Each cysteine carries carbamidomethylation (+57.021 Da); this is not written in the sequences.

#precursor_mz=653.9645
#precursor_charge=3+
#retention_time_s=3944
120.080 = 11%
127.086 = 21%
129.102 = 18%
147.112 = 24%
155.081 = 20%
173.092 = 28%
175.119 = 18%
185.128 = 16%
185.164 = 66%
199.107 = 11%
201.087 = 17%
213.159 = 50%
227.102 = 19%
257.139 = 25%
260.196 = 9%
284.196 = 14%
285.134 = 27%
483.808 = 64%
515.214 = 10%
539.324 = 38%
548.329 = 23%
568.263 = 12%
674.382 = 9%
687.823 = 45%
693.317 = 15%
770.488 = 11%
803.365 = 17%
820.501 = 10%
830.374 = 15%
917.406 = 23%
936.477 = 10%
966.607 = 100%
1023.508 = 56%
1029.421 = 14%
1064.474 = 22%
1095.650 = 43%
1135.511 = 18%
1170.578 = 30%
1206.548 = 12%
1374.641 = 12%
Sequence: AEGPSGSPAAAFSHCVCVR [secure, 99%]
Mods: only the fixed ones
Theoretical neutral mass: 1958.8727 Da
Bonds covered: 10 of 18
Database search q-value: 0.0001
Protein: BLOC-2 complex member HPS6 (HPS6, Q86YV9)
Position in protein: 148-166
Protein's organism: Homo sapiens
Residues the ladder does not order: A1-E2, G3-P4, S5-S7, P8-A9, C15-V18
Annotation:
120.080: Imm-F
173.092: a2
175.119: y1
201.087: b2
568.263: y9 2+
687.823: y12 2+
693.317: y5
803.365: y15 2+
830.374: y6
917.406: y7
1064.474: y8
1135.511: y9
1206.548: y10
1374.641: y12

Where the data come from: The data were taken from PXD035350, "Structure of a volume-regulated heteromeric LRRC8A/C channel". Species in the dataset: Homo sapiens and Mus musculus. Protein digestion was performed with trypsin. Spectra were acquired on Orbitrap Exploris 480.